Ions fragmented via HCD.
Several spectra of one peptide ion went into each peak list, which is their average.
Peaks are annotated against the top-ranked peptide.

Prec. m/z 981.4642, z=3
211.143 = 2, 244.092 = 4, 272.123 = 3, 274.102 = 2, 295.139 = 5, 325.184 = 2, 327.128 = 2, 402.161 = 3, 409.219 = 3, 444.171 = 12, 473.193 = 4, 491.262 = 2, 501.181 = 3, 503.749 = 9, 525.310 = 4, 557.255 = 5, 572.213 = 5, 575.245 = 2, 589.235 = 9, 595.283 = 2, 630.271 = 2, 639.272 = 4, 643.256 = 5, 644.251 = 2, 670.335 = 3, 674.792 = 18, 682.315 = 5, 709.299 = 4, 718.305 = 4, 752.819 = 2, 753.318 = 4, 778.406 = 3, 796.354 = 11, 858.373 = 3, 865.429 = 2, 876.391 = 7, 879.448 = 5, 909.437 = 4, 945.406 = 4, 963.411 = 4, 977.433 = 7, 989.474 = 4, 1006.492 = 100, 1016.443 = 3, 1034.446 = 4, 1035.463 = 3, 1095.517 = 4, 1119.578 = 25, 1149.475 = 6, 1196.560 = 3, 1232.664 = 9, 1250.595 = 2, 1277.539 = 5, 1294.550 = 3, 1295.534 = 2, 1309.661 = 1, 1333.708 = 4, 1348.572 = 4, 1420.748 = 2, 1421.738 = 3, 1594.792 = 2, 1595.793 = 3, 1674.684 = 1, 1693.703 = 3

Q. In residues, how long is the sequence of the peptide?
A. A total of 29 residues.

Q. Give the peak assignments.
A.
| m/z | ion |
|---|---|
| 409.219 | y3 +FSR |
| 595.283 | y5 +GE |
| 682.315 | y6 +S |
| 796.354 | y7 +N |
| 909.437 | y8 +L |
| 1006.492 | y9 +P |
| 503.749 | y9++ |
| 1119.578 | y10 +L |
| 1232.664 | y11 +L |
| 1333.708 | y12 +T |
| 1420.748 | y13 +S |
| 1594.792 | y15 +SS |
| 589.235 | b6 |
| 876.391 | b9 +SSL |
| 963.411 | b10 +S |
| 1034.446 | b11 +A |
| 1149.475 | b12 +D |
| 1277.539 | b13 +Q |
| 1348.572 | b14 +A |
| 989.474 | y9-NH3 |
| 295.139 | b4-H3PO4 |
| 491.262 | b6-H3PO4 |
| 778.406 | b9-H3PO4 |
| 858.373 | b9-H2O |
| 865.429 | b10-H3PO4 |
| 945.406 | b10-H2O |
| 1016.443 | b11-H2O |
| 1250.595 | b14-H3PO4 |
| 1693.703 | b18-NH3 |
| 211.143 | internal-LP |
| 244.092 | internal-DQ |
| 274.102 | internal-SAD |
| 325.184 | internal-PLN |
| 402.161 | internal-SADQ |
| 1035.463 | b11 isotope |
| 1595.793 | y15 isotope |

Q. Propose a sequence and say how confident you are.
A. APGS[Phospho]PVSSLSADQASSSTLLPLNSGEFSR, fairly confident

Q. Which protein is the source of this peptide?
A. Tether containing UBX domain for GLUT4 (Aspscr1, Q8VBT9), residues 190 to 218.

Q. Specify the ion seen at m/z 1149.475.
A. m/z 1149.475 represents b12, namely the first 12 residues (APGSPVSSLSAD), charge 1+.